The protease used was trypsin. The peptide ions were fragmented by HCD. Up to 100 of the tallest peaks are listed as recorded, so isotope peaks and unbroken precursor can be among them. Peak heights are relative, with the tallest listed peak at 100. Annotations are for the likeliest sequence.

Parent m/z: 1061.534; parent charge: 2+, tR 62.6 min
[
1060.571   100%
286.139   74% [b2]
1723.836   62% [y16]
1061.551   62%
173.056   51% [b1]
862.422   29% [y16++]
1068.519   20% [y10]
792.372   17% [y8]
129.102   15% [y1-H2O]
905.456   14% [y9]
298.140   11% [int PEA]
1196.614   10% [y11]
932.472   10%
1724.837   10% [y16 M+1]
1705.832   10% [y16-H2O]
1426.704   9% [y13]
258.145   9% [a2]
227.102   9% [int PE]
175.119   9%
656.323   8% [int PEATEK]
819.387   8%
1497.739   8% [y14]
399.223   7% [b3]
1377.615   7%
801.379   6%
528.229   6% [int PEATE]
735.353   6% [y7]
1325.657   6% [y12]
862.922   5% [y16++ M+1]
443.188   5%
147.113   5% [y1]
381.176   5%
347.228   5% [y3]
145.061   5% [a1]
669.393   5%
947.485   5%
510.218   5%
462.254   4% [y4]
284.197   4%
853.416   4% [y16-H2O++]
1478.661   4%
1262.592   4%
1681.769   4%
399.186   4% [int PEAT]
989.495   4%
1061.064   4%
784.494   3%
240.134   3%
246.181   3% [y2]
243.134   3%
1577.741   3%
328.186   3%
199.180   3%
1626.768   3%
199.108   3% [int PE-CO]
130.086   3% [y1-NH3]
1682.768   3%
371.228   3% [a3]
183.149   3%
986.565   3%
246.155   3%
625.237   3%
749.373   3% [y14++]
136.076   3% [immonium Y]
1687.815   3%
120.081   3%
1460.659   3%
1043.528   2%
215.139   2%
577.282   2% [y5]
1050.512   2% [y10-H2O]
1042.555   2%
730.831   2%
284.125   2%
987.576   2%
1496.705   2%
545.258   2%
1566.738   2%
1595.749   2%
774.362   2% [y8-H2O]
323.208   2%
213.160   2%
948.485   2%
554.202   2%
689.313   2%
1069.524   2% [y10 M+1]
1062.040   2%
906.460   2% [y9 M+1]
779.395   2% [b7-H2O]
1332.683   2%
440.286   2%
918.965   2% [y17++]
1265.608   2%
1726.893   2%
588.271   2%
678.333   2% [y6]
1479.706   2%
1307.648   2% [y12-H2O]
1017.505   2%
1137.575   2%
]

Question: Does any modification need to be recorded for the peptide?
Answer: Yes, the following: carbamylation on the N-terminus.

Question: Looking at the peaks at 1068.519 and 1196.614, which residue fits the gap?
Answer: With a residue mass of 128.095, lysine (K) matches the gap of 128.095.

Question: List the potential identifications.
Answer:
* (+43.01)-ELIPEATEKYLGGTDDTVK, probability 0.99

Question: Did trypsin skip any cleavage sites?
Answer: No cut occurred after K9, so the count is 1.